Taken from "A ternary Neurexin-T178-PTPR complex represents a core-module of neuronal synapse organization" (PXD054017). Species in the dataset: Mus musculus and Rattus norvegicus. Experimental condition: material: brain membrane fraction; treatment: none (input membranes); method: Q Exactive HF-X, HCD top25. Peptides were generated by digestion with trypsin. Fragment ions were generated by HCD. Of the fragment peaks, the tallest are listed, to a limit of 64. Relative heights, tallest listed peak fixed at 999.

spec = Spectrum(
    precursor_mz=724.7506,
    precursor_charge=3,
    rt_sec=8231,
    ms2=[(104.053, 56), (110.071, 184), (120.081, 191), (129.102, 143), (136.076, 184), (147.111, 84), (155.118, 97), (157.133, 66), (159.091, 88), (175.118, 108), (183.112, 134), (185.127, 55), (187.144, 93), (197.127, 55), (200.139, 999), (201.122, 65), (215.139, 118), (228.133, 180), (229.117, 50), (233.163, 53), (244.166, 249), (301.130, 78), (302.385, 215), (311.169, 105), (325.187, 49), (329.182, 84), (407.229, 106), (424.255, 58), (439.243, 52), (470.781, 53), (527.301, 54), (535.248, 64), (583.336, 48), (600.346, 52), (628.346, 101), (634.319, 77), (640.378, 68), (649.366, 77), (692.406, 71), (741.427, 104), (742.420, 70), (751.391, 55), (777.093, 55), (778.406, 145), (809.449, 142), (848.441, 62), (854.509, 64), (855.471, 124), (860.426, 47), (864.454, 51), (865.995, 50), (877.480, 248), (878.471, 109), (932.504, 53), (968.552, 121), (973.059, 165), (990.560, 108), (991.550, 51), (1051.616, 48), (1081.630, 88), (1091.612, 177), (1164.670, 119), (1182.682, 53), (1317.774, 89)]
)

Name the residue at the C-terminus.
Lysine (K)

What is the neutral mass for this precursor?
2171.230 Da = 3 × (m/z − 1.00728).

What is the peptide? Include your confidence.
NITLLHYLITIVENKYPK, probability 99%

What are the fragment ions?
a(2) at 200.139, y(2) at 244.166, y(7) at 877.480, immonium Y at 136.076, immonium H at 110.071, b(2) at 228.133, y(9) at 1091.612, y(16)++ at 973.059, y(6) at 778.406, y(1)-H2O at 129.102, y(13)++ at 809.449, b(7) at 855.471, b(8) at 968.552, b(10)-H2O at 1164.670, int. IT at 215.139, y(7) isotope at 878.471, y(8) at 990.560, y(3) at 407.229, b(3)-H2O at 311.169, int. IT-CO at 187.144, y(11) at 1317.774, b(9) at 1081.630, y(1) at 147.111, b(3) at 329.182, int. HY at 301.130, y(5) at 649.366, b(6) at 692.406, int. VE-CO at 201.122, int. ENKY at 535.248, b(4)-H2O at 424.255, int. IT-H2O at 197.127, int. LLHY at 527.301, b(10) at 1182.682, y(7)++ at 439.243, y(8) isotope at 991.550, int. VE at 229.117, y(14)++ at 865.995, y(5)++ at 325.187, b(10)-NH3++ at 583.336